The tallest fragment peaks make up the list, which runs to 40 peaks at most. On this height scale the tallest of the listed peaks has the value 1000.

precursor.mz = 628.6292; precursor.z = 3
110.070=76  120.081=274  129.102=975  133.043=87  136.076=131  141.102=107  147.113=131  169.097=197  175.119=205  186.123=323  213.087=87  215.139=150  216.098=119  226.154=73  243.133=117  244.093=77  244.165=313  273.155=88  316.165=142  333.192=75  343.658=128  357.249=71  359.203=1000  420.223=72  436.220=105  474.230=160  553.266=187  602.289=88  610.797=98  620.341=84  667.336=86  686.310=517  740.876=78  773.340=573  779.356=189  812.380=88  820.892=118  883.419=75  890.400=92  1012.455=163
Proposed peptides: {"SGKYDLDFK(cam)SPDDPSR": "fair, 70%"}
Peak identities:
m/z 175.12: y1
m/z 359.20: y3
m/z 474.23: y4
m/z 686.31: y6
m/z 343.66: y6²⁺
m/z 773.34: y7
m/z 553.27: y9²⁺
m/z 273.16: b3
m/z 436.22: b4
m/z 779.36: b7
m/z 186.12: internal GK
m/z 213.09: internal PD
m/z 333.19: internal FK(cam)
m/z 420.22: internal FK(cam)S
m/z 120.08: imm. F
m/z 136.08: imm. Y

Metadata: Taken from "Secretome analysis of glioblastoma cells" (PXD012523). Sample organism: Homo sapiens. Proteolysis: trypsin. Run on Q Exactive, fragmented with HCD.